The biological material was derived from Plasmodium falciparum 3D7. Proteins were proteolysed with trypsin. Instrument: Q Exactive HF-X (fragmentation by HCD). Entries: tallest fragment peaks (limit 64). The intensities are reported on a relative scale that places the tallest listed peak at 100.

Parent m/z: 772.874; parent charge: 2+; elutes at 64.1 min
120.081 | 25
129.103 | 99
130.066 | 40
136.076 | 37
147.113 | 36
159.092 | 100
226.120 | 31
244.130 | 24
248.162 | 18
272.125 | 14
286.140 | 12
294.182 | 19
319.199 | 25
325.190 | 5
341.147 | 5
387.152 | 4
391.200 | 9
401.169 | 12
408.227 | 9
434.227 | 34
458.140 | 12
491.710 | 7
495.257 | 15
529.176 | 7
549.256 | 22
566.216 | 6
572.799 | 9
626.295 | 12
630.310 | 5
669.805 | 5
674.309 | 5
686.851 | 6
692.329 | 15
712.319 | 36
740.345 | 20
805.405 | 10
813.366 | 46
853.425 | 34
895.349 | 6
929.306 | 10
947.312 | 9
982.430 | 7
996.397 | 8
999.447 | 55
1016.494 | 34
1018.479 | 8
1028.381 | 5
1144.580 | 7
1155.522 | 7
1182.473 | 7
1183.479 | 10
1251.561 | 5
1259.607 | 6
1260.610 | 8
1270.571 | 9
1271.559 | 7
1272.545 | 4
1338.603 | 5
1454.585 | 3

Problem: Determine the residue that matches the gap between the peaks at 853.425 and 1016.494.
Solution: The gap comes to 163.069. The residue that fits is tyrosine (Y), residue mass 163.063.

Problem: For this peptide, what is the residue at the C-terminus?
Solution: Lysine [K].

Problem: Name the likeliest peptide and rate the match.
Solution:
* GDLDKYLNMSNFK (99%)

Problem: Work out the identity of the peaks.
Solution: imm. F 120.081, y1-H2O 129.103, imm. Y 136.076, y1 147.113, b3 286.140, y2 294.182, y3-NH3 391.200, b4 401.169, y3 408.227, y4 495.257, y9++ 572.799, y5 626.295, y10++ 630.310, b6-H2O 674.309, y11++ 686.851, b6 692.329, y6 740.345, b7 805.405, y7 853.425, y8-NH3 999.447, y8 1016.494, y9 1144.580, b11 1251.561, y10 1259.607, y10 isotope 1260.610

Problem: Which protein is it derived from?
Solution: Cytoadherence linked asexual protein 9 (PF3D7_0935800, Q8I2G2), residues 69 to 81.

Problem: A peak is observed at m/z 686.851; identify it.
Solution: That's y11++ at m/z 686.851, in other words the last 11 residues (LDKYLNMSNFK), charge 2+.

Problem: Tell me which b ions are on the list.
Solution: b3, b4, b6, b7 and b11.